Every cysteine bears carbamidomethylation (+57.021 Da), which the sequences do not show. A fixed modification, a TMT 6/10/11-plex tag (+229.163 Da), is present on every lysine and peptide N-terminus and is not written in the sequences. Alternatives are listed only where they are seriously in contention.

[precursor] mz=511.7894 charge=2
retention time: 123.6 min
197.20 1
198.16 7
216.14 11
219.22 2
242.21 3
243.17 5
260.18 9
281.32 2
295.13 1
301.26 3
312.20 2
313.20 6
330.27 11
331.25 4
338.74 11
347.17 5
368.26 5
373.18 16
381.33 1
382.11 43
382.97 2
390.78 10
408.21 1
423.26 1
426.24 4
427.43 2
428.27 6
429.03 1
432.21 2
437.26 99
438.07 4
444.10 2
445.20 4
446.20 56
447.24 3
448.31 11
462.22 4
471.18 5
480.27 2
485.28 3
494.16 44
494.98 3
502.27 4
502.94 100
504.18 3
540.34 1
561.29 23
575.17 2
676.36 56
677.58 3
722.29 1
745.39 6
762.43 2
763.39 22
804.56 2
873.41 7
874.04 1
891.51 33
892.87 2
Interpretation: AFLDSQL (confidence 99%)
Modifications: only the fixed ones | Chemical formula: C44[13C]4H76N9[15N]O14 | Intensity explained: 43% | Species: Paratrimastix pyriformis | Observed mass: 1021.564 Da | Specificity: one end was not made by the enzyme | Residues the ladder does not order: none
Fragment matches: precursor-H2O++ 502.94; b4 676.36; b6 891.51; b3 561.29; b5 763.39; b2 448.31; y2 260.18; b6-H2O 873.41; b5-H2O 745.39; y2-NH3 243.17; y3 347.17; y4 462.22; y4-NH3 445.20; y2-H2O 242.21; b1 301.26; y4-H2O 444.10

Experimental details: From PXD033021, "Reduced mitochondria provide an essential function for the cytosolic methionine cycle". In terms of species, the sample is from Paratrimastix pyriformis. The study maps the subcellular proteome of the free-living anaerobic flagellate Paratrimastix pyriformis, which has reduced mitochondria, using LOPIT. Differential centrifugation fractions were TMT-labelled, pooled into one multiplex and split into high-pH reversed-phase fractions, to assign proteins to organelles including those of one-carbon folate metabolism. Sample conditions: material: cells; tmt channels: differential centrifugation subcellular fractions (LOPIT). Cleaved with trypsin. The measurements used Orbitrap Fusion as the mass spectrometer and CID for fragmentation. Expect fragment mass errors of up to 0.5 m/z.